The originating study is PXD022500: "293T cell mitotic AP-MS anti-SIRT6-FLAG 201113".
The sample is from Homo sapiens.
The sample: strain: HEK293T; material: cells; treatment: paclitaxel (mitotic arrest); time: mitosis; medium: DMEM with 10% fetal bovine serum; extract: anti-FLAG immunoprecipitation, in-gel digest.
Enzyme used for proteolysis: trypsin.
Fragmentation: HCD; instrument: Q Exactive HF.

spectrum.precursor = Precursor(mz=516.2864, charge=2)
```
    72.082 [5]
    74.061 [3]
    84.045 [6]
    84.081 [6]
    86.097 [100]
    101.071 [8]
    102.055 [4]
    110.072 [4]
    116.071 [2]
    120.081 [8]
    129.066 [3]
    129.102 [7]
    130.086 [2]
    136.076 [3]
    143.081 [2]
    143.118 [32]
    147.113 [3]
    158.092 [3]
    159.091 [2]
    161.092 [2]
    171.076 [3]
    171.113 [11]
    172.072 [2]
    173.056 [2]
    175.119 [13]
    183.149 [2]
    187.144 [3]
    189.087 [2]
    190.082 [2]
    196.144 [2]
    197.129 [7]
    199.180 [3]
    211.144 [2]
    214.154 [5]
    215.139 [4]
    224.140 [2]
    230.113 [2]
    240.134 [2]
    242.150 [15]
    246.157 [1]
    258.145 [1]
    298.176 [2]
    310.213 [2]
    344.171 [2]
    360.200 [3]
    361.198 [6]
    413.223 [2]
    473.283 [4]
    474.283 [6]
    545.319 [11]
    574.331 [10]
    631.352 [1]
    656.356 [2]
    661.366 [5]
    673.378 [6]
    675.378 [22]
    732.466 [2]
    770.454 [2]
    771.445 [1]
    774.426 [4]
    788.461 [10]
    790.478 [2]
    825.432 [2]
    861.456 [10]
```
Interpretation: GLSTQAIWR
Certainty: 99%
Alternatives: n/a
Mods: none; Elemental formula: C46H74N14O13; Monoisotopic mass: 1030.5560 Da; Error: +2.2 ppm; Bonds covered: 7 of 8; Taxon: Homo sapiens; Neutral mass: 1030.558 Da
Fragment assignments: y1 175.12, y2 361.20, y3 474.28, y4 545.32, y5 673.38, y6 774.43, y7 861.46, b2 171.11, b3 258.15, y1-NH3 158.09, y2-NH3 344.17, y5-NH3 656.36, b3-H2O 240.13, a2 143.12, int. ST-CO 161.09, int. ST-H2O 171.08, int. ST 189.09, int. TQ 230.11, imm. T 74.06, imm. Q-NH3 84.05, imm. L/I 86.10, imm. Q 101.07, imm. W 159.09